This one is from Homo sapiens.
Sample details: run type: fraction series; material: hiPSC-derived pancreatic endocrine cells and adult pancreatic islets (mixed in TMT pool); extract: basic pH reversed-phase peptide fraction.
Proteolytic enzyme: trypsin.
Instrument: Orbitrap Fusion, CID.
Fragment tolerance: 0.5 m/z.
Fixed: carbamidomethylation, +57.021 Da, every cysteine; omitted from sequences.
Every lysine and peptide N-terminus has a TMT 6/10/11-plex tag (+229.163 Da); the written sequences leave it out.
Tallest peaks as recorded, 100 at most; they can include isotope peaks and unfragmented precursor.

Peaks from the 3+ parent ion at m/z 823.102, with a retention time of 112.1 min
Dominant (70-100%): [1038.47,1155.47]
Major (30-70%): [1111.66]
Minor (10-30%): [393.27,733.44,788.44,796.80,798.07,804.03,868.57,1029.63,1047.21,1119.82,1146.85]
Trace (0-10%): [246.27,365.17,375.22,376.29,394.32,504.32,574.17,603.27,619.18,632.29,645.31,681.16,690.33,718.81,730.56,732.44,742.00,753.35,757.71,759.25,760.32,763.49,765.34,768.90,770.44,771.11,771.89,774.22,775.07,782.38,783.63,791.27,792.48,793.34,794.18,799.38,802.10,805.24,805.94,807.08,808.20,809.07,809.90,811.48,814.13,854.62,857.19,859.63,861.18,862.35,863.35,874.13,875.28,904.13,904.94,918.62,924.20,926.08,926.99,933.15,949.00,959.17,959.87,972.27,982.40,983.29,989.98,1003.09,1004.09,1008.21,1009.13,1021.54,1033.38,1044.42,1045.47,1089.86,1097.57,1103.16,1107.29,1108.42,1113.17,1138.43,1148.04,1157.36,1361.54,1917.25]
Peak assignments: 375.22 is y3, 632.29 is y5, 760.32 is y6, 730.56 is y10^2, 804.03 is y11^2, 868.57 is y12^2, 933.15 is y13^2, 1038.47 is y15^2, 393.27 is b1, 603.27 is b3, 732.44 is b4, 854.62 is b10^2, 918.62 is b11^2, 982.40 is b12^2, 1047.21 is b13^2, 1111.66 is b14^2, 1146.85 is b15^2, 788.44 is b9-18^2, 365.17 is a1, 394.32 is b1 isotope
First choice: YPLEEFVKENQQEEAR
Chance of being right: 99%
Competing matches: n/a
Mods: only the fixed ones
Elemental formula: C104[13C]8H173N25[15N]2O35
Protein's organism: Homo sapiens
Measured neutral mass: 2466.284 Da
Residues whose order the peaks leave open: P2-L3, V7-N10